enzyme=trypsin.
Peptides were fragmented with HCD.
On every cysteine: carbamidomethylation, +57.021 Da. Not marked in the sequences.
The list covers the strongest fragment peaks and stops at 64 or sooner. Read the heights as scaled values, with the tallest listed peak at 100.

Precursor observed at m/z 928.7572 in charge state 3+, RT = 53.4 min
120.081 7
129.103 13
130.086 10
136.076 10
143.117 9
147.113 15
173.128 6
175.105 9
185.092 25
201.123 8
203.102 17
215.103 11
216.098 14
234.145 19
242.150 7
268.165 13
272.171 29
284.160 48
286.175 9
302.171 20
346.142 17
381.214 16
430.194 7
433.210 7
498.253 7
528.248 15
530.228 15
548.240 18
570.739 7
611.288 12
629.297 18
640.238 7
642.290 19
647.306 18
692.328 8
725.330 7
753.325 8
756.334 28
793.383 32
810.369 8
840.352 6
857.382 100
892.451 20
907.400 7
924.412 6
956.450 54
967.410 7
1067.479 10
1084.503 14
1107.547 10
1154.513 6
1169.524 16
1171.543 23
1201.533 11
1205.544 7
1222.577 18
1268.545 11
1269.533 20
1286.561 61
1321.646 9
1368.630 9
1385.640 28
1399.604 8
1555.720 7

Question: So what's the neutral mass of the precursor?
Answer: The value is 2783.250 Da, the product of (m/z − 1.00728) and 3.

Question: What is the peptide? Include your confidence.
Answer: TTVMDVYNSM(ox)AGIVDSQVTNNM(ox)FSK (near certain)

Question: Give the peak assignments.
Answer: 857.382 y7; 956.450 y8; 284.160 b3-H2O; 793.383 y7-CH4SO; 1385.640 y12; 756.334 y6; 185.092 b2-H2O; 1171.543 y10; 302.171 b3; 892.451 y8-CH4SO; 234.145 y2; 642.290 y5; 629.297 b6-H2O; 1222.577 y11-CH4SO; 548.240 b5; 647.306 b6; 346.142 VMD internal; 203.102 b2; 381.214 y3; 528.248 y4; 530.228 b5-H2O; 147.113 y1; 216.098 SQ internal; 1084.503 y9; 129.103 y1-H2O; 215.103 DV internal; 136.076 imm. Y; 130.086 y1-NH3; 1067.479 y9-NH3; 1107.547 y10-CH4SO; 1321.646 y12-CH4SO; 175.105 a2; 810.369 b7; 201.123 TV internal; 430.194 VDSQ internal; 433.210 b4; 120.081 imm. F; 242.150 AGI internal; 840.352 y7-NH3; 1154.513 y10-NH3; 173.128 TV-CO internal; 924.412 b8

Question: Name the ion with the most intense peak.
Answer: m/z 857.382, ion y7, the last 7 residues (TNNMFSK), charge 1+.

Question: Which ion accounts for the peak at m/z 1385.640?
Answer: The peak at m/z 1385.640 is y12: the last 12 residues (VDSQVTNNMFSK), charge 1+.